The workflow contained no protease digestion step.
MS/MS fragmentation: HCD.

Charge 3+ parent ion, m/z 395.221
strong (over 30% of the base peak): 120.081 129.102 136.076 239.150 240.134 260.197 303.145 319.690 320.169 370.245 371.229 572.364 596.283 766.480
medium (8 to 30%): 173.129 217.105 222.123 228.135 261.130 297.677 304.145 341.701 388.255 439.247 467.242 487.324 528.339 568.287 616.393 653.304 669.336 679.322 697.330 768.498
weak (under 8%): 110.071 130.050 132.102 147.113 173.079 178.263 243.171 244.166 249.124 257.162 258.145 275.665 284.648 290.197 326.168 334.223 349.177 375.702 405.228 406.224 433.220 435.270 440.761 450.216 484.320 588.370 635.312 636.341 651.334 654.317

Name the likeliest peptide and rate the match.
YRFETVQKL
Estimated confidence: 99%

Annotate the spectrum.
{"120.081": "imm. F", "132.102": "y1", "136.076": "imm. Y", "243.171": "y2-NH3", "244.166": "y4++", "260.197": "y2", "303.145": "b2-NH3", "320.169": "b2", "370.245": "y3-H2O", "371.229": "y3-NH3", "388.255": "y3", "433.220": "RFE internal", "439.247": "a3", "450.216": "b3-NH3", "467.242": "b3", "487.324": "y4", "568.287": "a4", "588.370": "y5", "596.283": "b4", "669.336": "a5", "679.322": "b5-H2O", "697.330": "b5"}

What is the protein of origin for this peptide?
Copine-1 (CPNE1, Q99829), residues 66 to 74.